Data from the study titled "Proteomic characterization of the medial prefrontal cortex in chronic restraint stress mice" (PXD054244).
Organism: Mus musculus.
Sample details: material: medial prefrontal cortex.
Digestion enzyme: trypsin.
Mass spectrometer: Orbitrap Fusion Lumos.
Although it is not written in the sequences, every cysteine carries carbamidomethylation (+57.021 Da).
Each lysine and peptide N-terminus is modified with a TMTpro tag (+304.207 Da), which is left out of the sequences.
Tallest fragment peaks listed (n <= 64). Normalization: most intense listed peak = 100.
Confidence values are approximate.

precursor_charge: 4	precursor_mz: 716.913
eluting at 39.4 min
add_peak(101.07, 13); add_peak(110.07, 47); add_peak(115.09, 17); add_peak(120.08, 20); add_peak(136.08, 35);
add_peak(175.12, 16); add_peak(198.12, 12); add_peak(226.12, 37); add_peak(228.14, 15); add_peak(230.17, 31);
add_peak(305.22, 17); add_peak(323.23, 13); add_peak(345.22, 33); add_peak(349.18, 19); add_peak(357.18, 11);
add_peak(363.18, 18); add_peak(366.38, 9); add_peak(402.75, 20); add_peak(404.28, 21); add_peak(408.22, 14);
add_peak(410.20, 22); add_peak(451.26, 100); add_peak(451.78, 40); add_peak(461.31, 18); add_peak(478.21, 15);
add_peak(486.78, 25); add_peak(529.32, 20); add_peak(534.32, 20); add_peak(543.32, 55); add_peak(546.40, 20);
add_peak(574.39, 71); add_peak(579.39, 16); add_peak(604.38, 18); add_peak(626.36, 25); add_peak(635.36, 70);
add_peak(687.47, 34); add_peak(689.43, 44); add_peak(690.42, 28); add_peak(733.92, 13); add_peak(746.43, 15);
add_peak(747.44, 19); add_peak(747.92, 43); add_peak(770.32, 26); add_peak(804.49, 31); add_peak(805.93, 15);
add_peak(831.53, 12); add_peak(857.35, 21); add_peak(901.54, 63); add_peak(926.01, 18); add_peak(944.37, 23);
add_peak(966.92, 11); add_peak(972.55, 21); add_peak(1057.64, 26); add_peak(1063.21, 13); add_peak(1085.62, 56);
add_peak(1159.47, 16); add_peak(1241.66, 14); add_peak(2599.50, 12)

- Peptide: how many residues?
  Residue count: 20.

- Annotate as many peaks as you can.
  y2 579.39, y4 804.49, y4^2+ 402.75, y5 901.54, b1 461.31, b2 574.39, b3 689.43, b3^2+ 345.22, b5^2+ 451.26, b6 972.55, b6^2+ 486.78, b7 1085.62, b7^2+ 543.32, b9^2+ 635.36, b11^2+ 747.92, b14^2+ 926.01, y3-17 690.42, b7-18^2+ 534.32, b9-18^2+ 626.36, a2 546.40, a7 1057.64, internal-PQ-28 198.12, internal-PQ 226.12, internal-LN 228.14, internal-LNE 357.18, Q immonium 101.07, intact tag 305.22

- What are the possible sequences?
  RLDPDAIPSPQLNELPPQQK (very high, 99%)

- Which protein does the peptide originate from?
  MKIAA0079 protein (Sec24c, Q80U83), residues 231 to 250.

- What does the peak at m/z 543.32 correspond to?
  m/z 543.32 is labelled b7^2+, which refers to the first 7 residues (RLDPDAI), charge 2+.

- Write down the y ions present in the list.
  y2, y4 and y5.

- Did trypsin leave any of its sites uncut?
  The number of missed sites is 1: after R1.